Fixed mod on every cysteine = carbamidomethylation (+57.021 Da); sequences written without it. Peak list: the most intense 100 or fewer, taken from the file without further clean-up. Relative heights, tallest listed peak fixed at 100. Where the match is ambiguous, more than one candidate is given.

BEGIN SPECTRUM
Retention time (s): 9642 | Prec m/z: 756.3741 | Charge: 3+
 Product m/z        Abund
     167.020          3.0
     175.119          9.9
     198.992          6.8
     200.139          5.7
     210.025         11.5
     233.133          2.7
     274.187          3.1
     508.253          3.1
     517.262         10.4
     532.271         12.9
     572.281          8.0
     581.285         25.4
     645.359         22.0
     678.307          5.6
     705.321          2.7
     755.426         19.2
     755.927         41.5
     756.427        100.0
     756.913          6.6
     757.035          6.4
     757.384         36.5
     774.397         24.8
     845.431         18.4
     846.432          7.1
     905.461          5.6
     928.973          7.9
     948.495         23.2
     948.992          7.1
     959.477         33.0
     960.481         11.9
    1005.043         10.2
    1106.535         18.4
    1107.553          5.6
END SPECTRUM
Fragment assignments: 175.119 -> y1 | 274.187 -> y2 | 508.253 -> b9-H2O(2+) | 517.262 -> b9(2+) | 532.271 -> y4 | 572.281 -> b10-H2O(2+) | 581.285 -> b10(2+) | 645.359 -> y5 | 705.321 -> b6 | 774.397 -> y6 | 845.431 -> y7 | 846.432 -> y7 iso1 | 905.461 -> b8 | 959.477 -> y8 | 960.481 -> y8 iso1 | 1106.535 -> y9
Sequence: ESLTHHISQQFNAELEEVR
Probability: 0.99
Alternatives: n/a
Mods: none
Calculated mass: 2266.0978 Da
Cleavages seen: 11 of 18
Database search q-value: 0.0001
Precursor neutral mass: 2266.100 Da
Order not fixed by the main ion series: E1-H6, I7-S8

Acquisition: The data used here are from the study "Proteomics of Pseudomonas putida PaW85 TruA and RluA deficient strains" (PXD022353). The analysed material came from Pseudomonas putida KT2440. Sample conditions: strain: PaW85 (KT2440 isogenic); material: whole cells; genotype: truA deletion; medium: M9 glucose + casamino acids; time: mid-log phase. The enzyme used for digestion was trypsin. The spectra were recorded on LTQ Orbitrap XL.